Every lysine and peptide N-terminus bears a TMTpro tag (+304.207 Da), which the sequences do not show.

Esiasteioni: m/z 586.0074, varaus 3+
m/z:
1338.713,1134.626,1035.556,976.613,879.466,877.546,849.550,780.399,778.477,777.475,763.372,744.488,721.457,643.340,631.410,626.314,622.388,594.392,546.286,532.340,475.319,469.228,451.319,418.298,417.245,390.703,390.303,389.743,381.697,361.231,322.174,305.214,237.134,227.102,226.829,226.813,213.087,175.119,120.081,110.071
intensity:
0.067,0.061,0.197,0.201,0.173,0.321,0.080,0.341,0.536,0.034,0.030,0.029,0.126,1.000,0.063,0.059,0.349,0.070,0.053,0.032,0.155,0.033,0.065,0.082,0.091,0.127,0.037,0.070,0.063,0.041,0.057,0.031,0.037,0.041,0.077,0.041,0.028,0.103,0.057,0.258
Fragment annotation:
ion	m/z
imm(H)	110.071
imm(F)	120.081
y1	175.119
PE internal	227.102
VH internal	237.134
intact tag	305.214
y5++	322.174
y6-H2O++	381.697
a1	390.303
y6++	390.703
y3	417.245
b1	418.298
PELE internal	469.228
b2	475.319
y4	546.286
a3	594.392
b3	622.388
y5-NH3	626.314
y5	643.340
b4	721.457
y6-NH3	763.372
b5	778.477
y6	780.399
a6	849.550
b6	877.546
y7	879.466
b7	976.613
y9	1035.556
y10	1134.626
y12	1338.713
ID: IGFVGVVHPELER (99%)
Modifications: only the fixed ones
Formula: C75[13C]7H131N19[15N]2O21
Bonds covered: 11 of 12
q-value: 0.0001
Stretches of unproven order: L11-E12

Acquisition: Enzymatic digestion was performed using trypsin. What were the spectra measured on? Orbitrap Fusion Lumos.